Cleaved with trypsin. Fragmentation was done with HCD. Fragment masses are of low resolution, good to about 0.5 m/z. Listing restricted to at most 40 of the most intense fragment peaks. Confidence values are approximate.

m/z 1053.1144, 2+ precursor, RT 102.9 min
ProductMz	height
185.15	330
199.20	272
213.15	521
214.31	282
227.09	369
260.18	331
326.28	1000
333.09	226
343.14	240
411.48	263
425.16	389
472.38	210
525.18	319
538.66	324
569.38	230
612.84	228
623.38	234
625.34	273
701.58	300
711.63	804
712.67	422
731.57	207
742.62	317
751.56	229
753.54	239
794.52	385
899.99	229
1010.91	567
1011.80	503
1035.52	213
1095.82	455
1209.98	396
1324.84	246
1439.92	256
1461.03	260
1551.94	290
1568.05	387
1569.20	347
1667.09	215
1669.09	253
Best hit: IVLLVQDDQAPTTPLLQIK
Estimated probability: 99%
Runners-up: n/a
Calculated monoisotopic mass: 2104.2144 Da
Precursor error: -0.1 ppm
Backbone bonds with an ion: 10 of 18
Protein's organism: Deinococcus radiodurans
Neutral mass: 2104.214 Da
Residues the ladder does not order: I1-V2, Q9-A10, P11-T13, P14-Q17, I18-K19
Explained peaks:
* 260.18 = y2 +IK
* 711.63 = y6
* 1010.91 = y9 +PTT
* 1209.98 = y11 +QA
* 1324.84 = y12 +D
* 1439.92 = y13 +D
* 1568.05 = y14 +Q
* 1667.09 = y15 +V
* 213.15 = b2 +IV
* 326.28 = b3 +L
* 538.66 = b5 +LV
* 1095.82 = b10
* 185.15 = a2
* 411.48 = a4
* 753.54 = a7
* 712.67 = y6 isotope
* 1569.20 = y14 isotope